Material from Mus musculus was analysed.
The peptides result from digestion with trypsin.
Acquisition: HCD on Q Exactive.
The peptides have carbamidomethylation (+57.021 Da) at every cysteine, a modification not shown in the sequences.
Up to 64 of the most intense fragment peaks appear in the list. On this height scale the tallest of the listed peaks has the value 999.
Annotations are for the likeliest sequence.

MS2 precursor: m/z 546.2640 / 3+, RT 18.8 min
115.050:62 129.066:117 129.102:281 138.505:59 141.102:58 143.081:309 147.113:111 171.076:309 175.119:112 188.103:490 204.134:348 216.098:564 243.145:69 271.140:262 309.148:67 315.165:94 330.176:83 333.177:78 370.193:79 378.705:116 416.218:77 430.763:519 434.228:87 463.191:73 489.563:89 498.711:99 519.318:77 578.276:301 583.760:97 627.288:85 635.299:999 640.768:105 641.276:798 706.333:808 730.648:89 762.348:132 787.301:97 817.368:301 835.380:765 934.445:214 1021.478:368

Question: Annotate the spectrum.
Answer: 115.050: internal GG, 129.066: internal AG, 129.102: y1-H2O, 147.113: y1, 188.103: a2, 204.134: y2, 216.098: b2, 309.148: y7-H2O^2+, 315.165: y3-H2O, 330.176: internal SK[GG], 333.177: y3, 416.218: y4-H2O, 434.228: y4, 578.276: y6, 635.299: y7, 706.333: y8, 817.368: y9-H2O, 835.380: y9, 934.445: y10, 1021.478: y11

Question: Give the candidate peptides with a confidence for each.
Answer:
1) NTASK[GG]SVEAGGSTEGK: secure

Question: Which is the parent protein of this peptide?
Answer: Solute carrier family 23 member 2 (Slc23a2, Q9EPR4), residues 7 to 22.

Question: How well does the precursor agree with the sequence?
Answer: Expected m/z 546.2639; deviation +0.1 ppm.